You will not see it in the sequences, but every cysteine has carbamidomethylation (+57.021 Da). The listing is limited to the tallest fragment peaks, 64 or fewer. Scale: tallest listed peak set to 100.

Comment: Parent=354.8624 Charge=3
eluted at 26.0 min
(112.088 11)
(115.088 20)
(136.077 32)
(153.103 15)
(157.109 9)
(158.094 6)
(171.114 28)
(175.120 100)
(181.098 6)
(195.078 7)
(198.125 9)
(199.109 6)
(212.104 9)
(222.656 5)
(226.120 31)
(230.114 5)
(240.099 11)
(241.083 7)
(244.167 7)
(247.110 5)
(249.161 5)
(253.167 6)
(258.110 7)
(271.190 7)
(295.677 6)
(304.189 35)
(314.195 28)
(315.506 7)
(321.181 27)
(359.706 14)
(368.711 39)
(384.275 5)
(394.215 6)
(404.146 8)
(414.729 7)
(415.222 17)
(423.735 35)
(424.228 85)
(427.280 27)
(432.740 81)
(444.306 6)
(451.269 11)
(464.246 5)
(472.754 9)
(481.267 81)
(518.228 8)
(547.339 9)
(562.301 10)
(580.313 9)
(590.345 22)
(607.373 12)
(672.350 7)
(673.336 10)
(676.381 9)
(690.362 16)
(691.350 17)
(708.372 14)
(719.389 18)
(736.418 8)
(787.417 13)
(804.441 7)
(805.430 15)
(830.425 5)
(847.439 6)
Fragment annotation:
mz,ion
112.088,R-NH3 immonium
136.077,Y immonium
157.109,y1-H2O
158.094,y1-NH3
171.114,a2
175.120,y1
181.098,b2-H2O
198.125,internal PQ-CO
199.109,b2
222.656,y3²⁺
226.120,internal PQ
230.114,internal QE-CO
240.099,internal QE-H2O
258.110,internal QE
295.677,y4-NH3²⁺
304.189,y4²⁺
314.195,y2-NH3
321.181,y7³⁺
359.706,y5-H2O²⁺
368.711,y5²⁺
423.735,y6-H2O²⁺
424.228,y6-NH3²⁺
427.280,y3-NH3
432.740,y6²⁺
444.306,y3
472.754,y7-NH3²⁺
481.267,y7²⁺
518.228,internal PQEY
562.301,internal EYLR
590.345,y4-NH3
607.373,y4
719.389,y5-NH3
736.418,y5
787.417,internal PQEYLR
Peptide call: TPQEYLRR (0.99)
PTMs: none | Explained intensity: 75% | Bond coverage: 6 of 7 | Source protein: Gem-associated protein 2 (GEMIN2, O14893) | Residues: 48-55 | Precursor neutral mass: 1061.565 Da

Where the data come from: Source organism: Homo sapiens. The peptides come from proteins digested with trypsin. MS/MS fragmentation: HCD.